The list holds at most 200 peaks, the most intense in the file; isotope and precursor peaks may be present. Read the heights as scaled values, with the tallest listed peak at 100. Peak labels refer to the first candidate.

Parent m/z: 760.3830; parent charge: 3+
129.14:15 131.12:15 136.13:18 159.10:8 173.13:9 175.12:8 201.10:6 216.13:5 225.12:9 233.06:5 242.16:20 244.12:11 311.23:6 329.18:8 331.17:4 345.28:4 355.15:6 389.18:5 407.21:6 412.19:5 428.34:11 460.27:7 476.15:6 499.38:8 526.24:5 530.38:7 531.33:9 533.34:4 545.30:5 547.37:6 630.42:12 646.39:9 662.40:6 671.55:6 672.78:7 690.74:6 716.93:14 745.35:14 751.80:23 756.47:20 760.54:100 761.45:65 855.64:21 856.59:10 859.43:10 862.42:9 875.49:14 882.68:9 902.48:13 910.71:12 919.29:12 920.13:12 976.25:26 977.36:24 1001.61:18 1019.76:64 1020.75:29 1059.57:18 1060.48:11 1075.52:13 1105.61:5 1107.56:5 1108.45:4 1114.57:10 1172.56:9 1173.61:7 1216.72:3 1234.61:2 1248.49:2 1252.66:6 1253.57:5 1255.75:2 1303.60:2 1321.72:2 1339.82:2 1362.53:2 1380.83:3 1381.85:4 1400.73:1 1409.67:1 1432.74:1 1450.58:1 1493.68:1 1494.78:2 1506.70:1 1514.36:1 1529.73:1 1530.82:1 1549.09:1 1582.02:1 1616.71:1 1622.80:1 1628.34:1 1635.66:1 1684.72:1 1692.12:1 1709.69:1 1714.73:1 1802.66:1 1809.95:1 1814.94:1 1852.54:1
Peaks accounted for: 175.12 y1+, 531.33 y4+, 662.40 y5+, 862.42 y7+, 1105.61 y9+, 1252.66 y10+, 1380.83 y11+, 690.74 y11++, 1493.68 y12+, 1622.80 y13+, 855.64 y14++, 919.29 y15++, 976.25 y16++, 1019.76 y17++, 242.16 b2+, 329.18 b3+, 745.35 b13++, 1234.61 y10-H2O+, 1362.53 y11-H2O+, 225.12 b2-NH3+, 311.23 b3-H2O+, 1253.57 y10+ M+1, 1381.85 y11+ M+1
Possible peptides:
1. LQSLQSELQFKDAEMNELR (0.99)
Mass error: +0.4 ppm
Explained intensity: 27%
Bonds covered: 14 of 18
Protein: ATR-interacting protein (Atrip, Q8BMG1)
Location: 185-203
Taxon: Mus musculus
Precursor neutral mass: 2278.127 Da
Order not shown by the fragments: L1-Q2, K11-D12, N16-L18

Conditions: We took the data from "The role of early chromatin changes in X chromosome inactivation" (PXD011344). The sample originates from Mus musculus. The study examines the order of chromatin and transcription changes during X chromosome loss of activity, induced by doxycycline-driven Xist expression in female mouse embryonic stem cells. To find HDAC3 interaction partners, anti-FLAG immunoprecipitations from endogenously 3xFLAG-tagged HDAC3 cells were compared with untagged parental cells by label-free mass spectrometry, in five replicates each. The digestion used trypsin. Fragment spectra were generated by HCD and measured on Orbitrap Fusion. Fragment masses are of low resolution, good to about 0.5 m/z.